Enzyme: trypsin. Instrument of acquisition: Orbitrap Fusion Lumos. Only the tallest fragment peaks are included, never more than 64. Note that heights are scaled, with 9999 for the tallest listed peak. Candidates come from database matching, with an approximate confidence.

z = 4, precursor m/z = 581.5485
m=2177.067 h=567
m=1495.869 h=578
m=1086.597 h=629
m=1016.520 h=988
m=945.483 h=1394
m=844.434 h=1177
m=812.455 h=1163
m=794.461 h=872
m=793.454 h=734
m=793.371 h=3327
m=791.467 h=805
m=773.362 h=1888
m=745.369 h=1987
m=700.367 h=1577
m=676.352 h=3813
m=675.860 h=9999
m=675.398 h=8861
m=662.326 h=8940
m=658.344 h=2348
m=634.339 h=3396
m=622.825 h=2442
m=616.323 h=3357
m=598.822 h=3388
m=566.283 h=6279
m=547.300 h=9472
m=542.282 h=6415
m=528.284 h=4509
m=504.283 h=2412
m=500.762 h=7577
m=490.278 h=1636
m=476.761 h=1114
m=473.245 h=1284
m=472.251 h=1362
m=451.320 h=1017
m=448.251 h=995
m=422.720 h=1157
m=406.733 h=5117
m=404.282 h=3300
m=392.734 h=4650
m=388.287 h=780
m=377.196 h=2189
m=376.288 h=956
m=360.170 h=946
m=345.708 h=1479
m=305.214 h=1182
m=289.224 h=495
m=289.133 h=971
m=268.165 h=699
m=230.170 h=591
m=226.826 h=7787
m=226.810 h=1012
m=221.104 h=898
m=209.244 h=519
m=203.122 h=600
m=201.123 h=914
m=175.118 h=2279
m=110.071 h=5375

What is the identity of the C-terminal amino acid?
R, that is, arginine.

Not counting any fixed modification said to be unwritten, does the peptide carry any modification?
Yes. Mods: a TMTpro tag on the N-terminus and oxidation on M13.

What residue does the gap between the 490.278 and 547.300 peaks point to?
The gap equals 57.022 and corresponds to glycine (G), which has a residue mass of 57.021.

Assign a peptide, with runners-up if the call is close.
1. [+304.2071]-VVGDHMGMLATVM[+15.9949]NGLAMR (firm)

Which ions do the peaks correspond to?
{"y1": 175.12, "y3": 377.20, "y4": 490.28, "y5": 547.30, "y12²⁺": 662.33, "b1": 404.28, "b4": 675.40, "b5": 812.46, "b5²⁺": 406.73, "b6²⁺": 472.25, "b7²⁺": 500.76, "b8²⁺": 566.28, "b9²⁺": 622.83, "b10²⁺": 658.34, "y2-NH3": 289.13, "y3-NH3": 360.17, "a1": 376.29, "int. TV": 201.12, "immonium H": 110.07, "tag ion": 305.21}

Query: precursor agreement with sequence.
Theory gives m/z 581.5483; the error is then +0.3 ppm.

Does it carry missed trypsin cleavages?
None were missed.

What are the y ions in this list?
y1, y3, y4, y5 and y12.